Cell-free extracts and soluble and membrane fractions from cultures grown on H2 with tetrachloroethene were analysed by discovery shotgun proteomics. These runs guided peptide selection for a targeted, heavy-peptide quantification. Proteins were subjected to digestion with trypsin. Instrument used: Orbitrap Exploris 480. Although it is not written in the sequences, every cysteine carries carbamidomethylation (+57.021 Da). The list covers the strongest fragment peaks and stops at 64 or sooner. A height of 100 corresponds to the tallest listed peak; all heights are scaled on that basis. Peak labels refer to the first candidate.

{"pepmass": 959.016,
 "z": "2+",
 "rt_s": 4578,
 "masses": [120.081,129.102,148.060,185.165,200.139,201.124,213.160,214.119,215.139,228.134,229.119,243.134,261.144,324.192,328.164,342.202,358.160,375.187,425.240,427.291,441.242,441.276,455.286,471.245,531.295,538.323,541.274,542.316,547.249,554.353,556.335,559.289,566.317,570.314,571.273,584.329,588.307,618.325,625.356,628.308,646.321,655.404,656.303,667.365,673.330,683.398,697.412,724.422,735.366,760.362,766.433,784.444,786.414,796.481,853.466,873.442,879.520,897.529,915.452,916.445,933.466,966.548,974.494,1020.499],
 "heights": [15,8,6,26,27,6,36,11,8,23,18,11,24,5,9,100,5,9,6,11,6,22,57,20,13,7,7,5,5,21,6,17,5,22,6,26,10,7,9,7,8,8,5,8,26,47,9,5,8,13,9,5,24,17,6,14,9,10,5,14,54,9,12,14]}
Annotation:
- y1 +E, 148.060
- y2 +L, 261.144
- y3 +N, 375.187
- y7, 735.366
- y9 +PT, 933.466
- y10 +S, 1020.499
- b2 +IV, 213.160
- b3 +E, 342.202
- b4 +I, 455.286
- b5 +V, 554.353
- b6 +E, 683.398
- b7 +L, 796.481
- b8 +T, 897.529
- y2-H2O, 243.134
- y3-NH3, 358.160
- y6-NH3, 571.273
- y9-H2O, 915.452
- y9-NH3, 916.445
- b3-H2O, 324.192
- b8-H2O, 879.520
- b9-H2O, 966.548
- a2, 185.165
- a4, 427.291
- a6, 655.404
- int. NL-CO, 200.139
- int. VE-CO, 201.124
- int. VN, 214.119
- int. LT, 215.139
- int. NL, 228.134
- int. VE, 229.119
- int. GGVN, 328.164
- int. EIVE, 471.245
- int. PTFGGV, 559.289
- imm(F), 120.081
Proposed sequence: IVEIVELTSPTFGGVNLE
Assignment confidence: very strong, 99%
Alternative assignments: none in contention
Mods: none | Molecular formula: C87H141N19O29 | Cleavage: one end was not made by the enzyme | Stretches of unproven order: I1-V2, P10-T11, F12-V15